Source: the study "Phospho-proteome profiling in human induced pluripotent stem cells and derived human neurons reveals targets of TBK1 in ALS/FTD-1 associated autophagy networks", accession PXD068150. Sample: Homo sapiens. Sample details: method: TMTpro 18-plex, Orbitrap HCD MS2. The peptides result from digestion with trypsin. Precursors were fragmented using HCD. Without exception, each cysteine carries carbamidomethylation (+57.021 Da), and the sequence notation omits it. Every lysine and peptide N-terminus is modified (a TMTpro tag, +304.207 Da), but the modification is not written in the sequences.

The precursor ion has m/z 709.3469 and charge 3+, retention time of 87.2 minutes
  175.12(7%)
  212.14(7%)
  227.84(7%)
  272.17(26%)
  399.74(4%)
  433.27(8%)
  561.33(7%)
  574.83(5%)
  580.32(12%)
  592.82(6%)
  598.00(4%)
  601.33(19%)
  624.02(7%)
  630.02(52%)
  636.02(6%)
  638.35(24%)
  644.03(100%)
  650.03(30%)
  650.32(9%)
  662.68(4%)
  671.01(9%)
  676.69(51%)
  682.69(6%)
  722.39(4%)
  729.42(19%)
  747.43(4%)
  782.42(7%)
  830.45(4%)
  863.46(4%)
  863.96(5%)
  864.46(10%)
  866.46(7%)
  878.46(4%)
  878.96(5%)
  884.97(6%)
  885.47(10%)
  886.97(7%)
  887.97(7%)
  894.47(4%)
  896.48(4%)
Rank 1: QQVS[+79.9663]PPRS[+79.9663]PQREPR
Posterior probability: 0.90
Mods: phosphorylation on S4 and phosphorylation on S8
Matched intensity: 29%
Cleavages seen: 6 of 13
Organism: Homo sapiens
Labelled peaks:
* 175.12 = y1
* 272.17 = y2
* 433.27 = b1
* 561.33 = b2
* 601.33 = y10-H3PO4²⁺
* 650.32 = y10²⁺
* 676.69 = parent-H3PO4³⁺
* 729.42 = b4-H3PO4
* 782.42 = y6